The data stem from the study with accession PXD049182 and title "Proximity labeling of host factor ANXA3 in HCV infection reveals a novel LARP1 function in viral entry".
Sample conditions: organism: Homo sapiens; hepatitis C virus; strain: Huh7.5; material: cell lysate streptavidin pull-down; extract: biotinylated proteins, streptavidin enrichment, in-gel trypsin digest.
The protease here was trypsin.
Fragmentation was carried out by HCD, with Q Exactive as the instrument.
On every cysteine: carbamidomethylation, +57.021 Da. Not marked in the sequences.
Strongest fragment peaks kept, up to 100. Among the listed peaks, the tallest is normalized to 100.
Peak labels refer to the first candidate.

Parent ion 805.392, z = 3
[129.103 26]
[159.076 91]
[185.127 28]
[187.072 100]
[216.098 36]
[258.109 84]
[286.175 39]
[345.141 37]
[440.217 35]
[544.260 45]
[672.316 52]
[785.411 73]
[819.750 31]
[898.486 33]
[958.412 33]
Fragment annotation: a(2) (159.076), y(1) (185.127), b(2) (187.072), SQ internal (216.098), b(3) (258.109), y(2) (286.175), b(4) (345.141), b(5)-H2O (440.217), y(4) (544.260), y(5) (672.316), y(6) (785.411), y(7) (898.486)
Top hit: DAASLESQLQDTQELLQEETR[Label:13C(6)15N(4)] (0.90)
Modifications: a heavy SILAC label on R21 | Monoisotopic mass: 2413.1484 Da | Intensity explained: 88% | Cleavages seen: 9 of 20 | Precursor neutral mass: 2413.154 Da | Order not fixed by the main ion series: D1-A2, L5-E14